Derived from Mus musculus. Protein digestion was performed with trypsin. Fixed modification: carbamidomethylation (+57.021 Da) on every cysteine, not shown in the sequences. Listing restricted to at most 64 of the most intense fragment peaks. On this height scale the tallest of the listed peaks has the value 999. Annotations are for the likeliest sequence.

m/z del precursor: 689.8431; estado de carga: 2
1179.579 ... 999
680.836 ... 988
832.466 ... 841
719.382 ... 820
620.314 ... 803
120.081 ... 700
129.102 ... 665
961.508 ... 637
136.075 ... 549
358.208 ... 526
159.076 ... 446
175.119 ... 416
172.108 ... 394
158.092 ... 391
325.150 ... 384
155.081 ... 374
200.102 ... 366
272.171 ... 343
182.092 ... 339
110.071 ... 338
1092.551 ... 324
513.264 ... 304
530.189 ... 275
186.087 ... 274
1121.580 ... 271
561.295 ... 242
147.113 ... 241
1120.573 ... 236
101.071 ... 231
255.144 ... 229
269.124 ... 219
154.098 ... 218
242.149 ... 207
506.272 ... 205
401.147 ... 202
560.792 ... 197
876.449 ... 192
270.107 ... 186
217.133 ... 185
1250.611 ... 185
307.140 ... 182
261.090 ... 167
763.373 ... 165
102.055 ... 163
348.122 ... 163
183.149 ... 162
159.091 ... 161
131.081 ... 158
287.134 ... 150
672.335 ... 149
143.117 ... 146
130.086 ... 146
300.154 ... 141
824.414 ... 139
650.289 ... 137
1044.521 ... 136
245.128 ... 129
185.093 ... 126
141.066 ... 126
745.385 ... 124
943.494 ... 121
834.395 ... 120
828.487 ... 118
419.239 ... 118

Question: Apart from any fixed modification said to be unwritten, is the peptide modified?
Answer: No, none.

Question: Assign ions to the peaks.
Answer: y10 at 1179.579, p-H2O^2 at 680.836, y7 at 832.466, y6 at 719.382, y5 at 620.314, imm. F at 120.081, y8 at 961.508, int. AS at 159.076, y1 at 175.119, a2 at 172.108, y1-NH3 at 158.092, b2 at 200.102, y2 at 272.171, b2-H2O at 182.092, y9 at 1092.551, b5-NH3 at 530.189, a1 at 101.071, y2-NH3 at 255.144, b3-H2O at 269.124, y4 at 506.272, b4-NH3 at 401.147, b3-NH3 at 270.107, int. FP-CO at 217.133, y11 at 1250.611, int. ME at 261.090, imm. E at 102.055, int. SME at 348.122, int. AS-CO at 131.081, b3 at 287.134, int. FP at 245.128, int. AS-H2O at 141.066, y8-H2O at 943.494, y3 at 419.239

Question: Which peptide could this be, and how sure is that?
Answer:
1) QASMELVNSFPR - 0.99

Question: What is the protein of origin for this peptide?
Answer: Myc target protein 1 (Myct1, Q8R411), residues 99 to 110.

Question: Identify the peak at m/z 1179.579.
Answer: m/z 1179.579: y10, the last 10 residues (SMELVNSFPR), charge 1+.

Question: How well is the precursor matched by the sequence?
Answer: The calculated value is m/z 689.8428, and the resulting error is +0.4 ppm.

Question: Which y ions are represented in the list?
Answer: y1, y2, y3, y4, y5, y6, y7, y8, y9, y10 and y11.